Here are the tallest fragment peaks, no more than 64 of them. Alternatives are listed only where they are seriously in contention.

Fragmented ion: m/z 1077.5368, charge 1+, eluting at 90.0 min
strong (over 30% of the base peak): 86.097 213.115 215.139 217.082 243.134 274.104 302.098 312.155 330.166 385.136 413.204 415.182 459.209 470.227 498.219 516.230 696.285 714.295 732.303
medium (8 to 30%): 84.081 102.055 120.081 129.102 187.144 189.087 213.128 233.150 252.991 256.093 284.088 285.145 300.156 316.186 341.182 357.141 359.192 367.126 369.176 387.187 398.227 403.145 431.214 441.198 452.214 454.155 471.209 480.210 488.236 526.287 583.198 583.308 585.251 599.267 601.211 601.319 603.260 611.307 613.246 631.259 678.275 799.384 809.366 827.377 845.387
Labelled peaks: 217.082 = b2; 330.166 = b3; 714.295 = b7-H2O; 86.097 = Imm-L/I; 415.182 = internal LEGD; 498.219 = b5-H2O; 732.303 = b7; 274.104 = internal GDT; 459.209 = b4; 516.230 = b5; 215.139 = y2-H2O; 302.098 = internal EGD; 403.145 = internal EGDT; 488.236 = a5; 387.187 = internal GDTI; 631.259 = b6; 827.377 = b8-H2O; 256.093 = internal GDT-H2O; 613.246 = b6-H2O; 300.156 = internal LEG; 233.150 = y2; 431.214 = a4; 284.088 = internal EGD-H2O; 316.186 = internal TIT; 845.387 = b8; 603.260 = a6; 189.087 = a2; 601.319 = y6-H2O; 102.055 = Imm-E
Top hit: SELEGDTITL
Reliability: confident
Other candidates: none
Mods: none | Calculated mass: 1076.5237 Da | Mass error: +5.4 ppm | Intensity explained: 59% | Stretches of unproven order: S1-E2, T9-L10

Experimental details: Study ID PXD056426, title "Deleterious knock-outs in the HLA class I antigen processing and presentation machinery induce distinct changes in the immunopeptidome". The biological source of the sample is Homo sapiens. Keep in mind that nobody digested this sample with a protease before measuring it. Precursors were fragmented using HCD; instrument: Q Exactive HF.